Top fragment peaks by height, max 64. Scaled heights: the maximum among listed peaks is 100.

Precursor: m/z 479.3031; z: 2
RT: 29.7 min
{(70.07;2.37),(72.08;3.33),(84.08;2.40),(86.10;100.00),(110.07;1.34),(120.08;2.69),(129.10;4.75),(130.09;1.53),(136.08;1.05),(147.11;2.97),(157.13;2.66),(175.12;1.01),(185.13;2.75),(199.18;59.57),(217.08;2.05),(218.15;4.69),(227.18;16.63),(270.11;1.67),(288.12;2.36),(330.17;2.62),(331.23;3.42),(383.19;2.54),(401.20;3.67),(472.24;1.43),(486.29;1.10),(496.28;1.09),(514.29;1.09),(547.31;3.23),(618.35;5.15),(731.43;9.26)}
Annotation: 147.11 = y1, 218.15 = y2, 331.23 = y3, 547.31 = y5, 618.35 = y6, 731.43 = y7, 227.18 = b2, 129.10 = y1-H2O, 130.09 = y1-NH3, 199.18 = a2, 157.13 = internal LA-CO, 185.13 = internal LA, 217.08 = internal SE, 270.11 = internal ASE-H2O, 288.12 = internal ASE, 330.17 = internal SEL, 401.20 = internal LASE, 84.08 = immonium K-NH3, 86.10 = immonium L/I
Leading candidate: LILASELAK
Probability: 0.99
Chemical formula: C44H80N10O13
Mass error: +1.1 ppm
Bond coverage: 6 of 8
From protein: Isoleucine--tRNA ligase (ileS, B6EMY6)
Position in protein: 280-288
Taxon: Aliivibrio salmonicida
Precursor neutral mass: 956.592 Da

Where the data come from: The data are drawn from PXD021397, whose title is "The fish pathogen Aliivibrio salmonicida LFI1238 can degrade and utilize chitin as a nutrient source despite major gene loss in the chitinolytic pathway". The sample material stems from Aliivibrio salmonicida LFI1238. Experimental condition: strain: LFI1238; medium: minimal medium with 1% beta-chitin as sole carbon source; time: mid-exponential phase. The proteins had been digested by trypsin. Precursors were fragmented using HCD; instrument: Q Exactive.